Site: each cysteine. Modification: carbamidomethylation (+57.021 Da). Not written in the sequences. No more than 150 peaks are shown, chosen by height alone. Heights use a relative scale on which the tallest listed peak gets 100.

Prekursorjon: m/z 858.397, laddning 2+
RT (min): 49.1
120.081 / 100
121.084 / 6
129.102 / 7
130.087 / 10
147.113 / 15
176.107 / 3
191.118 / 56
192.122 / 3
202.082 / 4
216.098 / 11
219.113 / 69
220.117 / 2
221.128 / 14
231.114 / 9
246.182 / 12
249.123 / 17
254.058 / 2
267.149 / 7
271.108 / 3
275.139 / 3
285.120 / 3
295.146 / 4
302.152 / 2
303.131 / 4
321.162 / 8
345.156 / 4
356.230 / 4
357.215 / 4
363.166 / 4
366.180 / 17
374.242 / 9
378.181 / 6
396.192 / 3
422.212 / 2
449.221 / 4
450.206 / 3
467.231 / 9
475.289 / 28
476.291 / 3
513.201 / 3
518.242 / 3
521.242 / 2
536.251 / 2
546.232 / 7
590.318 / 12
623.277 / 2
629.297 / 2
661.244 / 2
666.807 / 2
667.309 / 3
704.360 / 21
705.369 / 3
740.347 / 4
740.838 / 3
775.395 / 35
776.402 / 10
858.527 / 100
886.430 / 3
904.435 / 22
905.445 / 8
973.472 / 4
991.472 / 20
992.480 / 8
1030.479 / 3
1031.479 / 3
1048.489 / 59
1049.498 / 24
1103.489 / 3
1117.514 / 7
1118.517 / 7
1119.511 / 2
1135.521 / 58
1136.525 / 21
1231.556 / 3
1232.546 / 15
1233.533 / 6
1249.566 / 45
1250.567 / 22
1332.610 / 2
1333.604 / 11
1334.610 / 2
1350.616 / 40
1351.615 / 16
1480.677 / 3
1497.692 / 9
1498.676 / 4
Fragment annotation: 147.113 -> y1, 246.182 -> y2, 374.242 -> y3, 475.289 -> y4, 590.318 -> y5, 704.360 -> y6, 775.395 -> y7, 904.435 -> y8, 991.472 -> y9, 1048.489 -> y10, 1135.521 -> y11, 1249.566 -> y12, 1350.616 -> y13, 1497.692 -> y14, 219.113 -> b2, 366.180 -> b3, 467.231 -> b4, 129.102 -> y1-H2O, 130.087 -> y1-NH3, 356.230 -> y3-H2O, 357.215 -> y3-NH3, 886.430 -> y8-H2O, 973.472 -> y9-H2O, 1030.479 -> y10-H2O, 1117.514 -> y11-H2O, 1231.556 -> y12-H2O, 1232.546 -> y12-NH3, 1332.610 -> y13-H2O, 1333.604 -> y13-NH3, 666.807 -> y13-H2O++, 1480.677 -> y14-NH3, 740.347 -> y14-H2O++, 740.838 -> y14-NH3++, 449.221 -> b4-H2O, 191.118 -> a2, 202.082 -> int NS, 216.098 -> int TN, 221.128 -> int FT-CO, 231.114 -> int FT-H2O, 249.123 -> int FT, 267.149 -> int FF-CO, 285.120 -> int TNS-H2O, 295.146 -> int FF, 303.131 -> int TNS, 345.156 -> int FTN-H2O, 363.166 -> int FTN, 378.181 -> int FFT-H2O, 396.192 -> int FFT, 120.081 -> immonium F, 121.084 -> immonium F isotope, 192.122 -> a2 isotope, 220.117 -> b2 isotope, 476.291 -> y4 isotope, 667.309 -> y13-H2O++ isotope, 705.369 -> y6 isotope, 776.402 -> y7 isotope, 905.445 -> y8 isotope, 992.480 -> y9 isotope, 1031.479 -> y10-H2O isotope, 1049.498 -> y10 isotope, 1118.517 -> y11-H2O isotope, 1119.511 -> y11-H2O 2nd isotope, 1136.525 -> y11 isotope, 1250.567 -> y12 isotope, 1334.610 -> y13-NH3 isotope, 1351.615 -> y13 isotope
Candidates, best first:
- AFFTNSGSEANDTQVK (confidence 0.99)
Modifications: none
Elemental formula: C73H110N20O28
Monoisotopic mass: 1714.7798 Da
Cleavages seen: 14 of 15
Neutral mass: 1714.779 Da
Residues whose order the peaks leave open: A1-F2

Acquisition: Origin (species): Solanum lycopersicum. Conditions of this sample: strain: Micro-Tom; material: stamens from 10 mm floral buds. The proteins were cleaved with trypsin. Acquisition instrument: Q Exactive.